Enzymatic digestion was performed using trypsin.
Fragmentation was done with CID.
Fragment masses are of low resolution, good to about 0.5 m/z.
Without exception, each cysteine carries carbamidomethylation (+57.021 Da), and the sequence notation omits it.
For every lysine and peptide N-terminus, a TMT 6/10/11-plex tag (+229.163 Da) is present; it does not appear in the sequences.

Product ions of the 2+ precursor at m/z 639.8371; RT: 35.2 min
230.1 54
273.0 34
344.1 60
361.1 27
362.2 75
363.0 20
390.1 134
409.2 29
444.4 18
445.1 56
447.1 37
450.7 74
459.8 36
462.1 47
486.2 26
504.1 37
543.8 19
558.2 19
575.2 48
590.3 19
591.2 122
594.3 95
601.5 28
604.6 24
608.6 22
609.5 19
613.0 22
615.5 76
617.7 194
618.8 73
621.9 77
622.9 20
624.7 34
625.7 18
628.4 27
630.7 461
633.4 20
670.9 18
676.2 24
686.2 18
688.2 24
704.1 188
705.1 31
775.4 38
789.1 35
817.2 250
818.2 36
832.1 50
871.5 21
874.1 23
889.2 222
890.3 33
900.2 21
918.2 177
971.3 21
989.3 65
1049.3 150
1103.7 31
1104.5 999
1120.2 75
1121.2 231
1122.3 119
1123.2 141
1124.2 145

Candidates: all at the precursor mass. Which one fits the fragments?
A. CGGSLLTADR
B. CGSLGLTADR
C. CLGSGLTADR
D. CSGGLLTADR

A (CGGSLLTADR). Match counts for b and y ions: 17 for A, 13 for B, 11 for C and 13 for D.

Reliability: firm, 99%
Matched peaks: 361.1 is y3+, 390.1 is b1+, 447.1 is b2+, 462.1 is y4+, 504.1 is b3+, 575.2 is y5+, 591.2 is b4+, 630.7 is precursor-H2O++, 676.2 is a5+, 686.2 is b5-H2O+, 688.2 is y6+, 704.1 is b5+, 705.1 is b5+ 13C, 775.4 is y7+, 817.2 is b6+, 818.2 is b6+ 13C, 889.2 is y9+, 900.2 is b7-H2O+, 918.2 is b7+, 971.3 is b8-H2O+, 989.3 is b8+, 1104.5 is b9+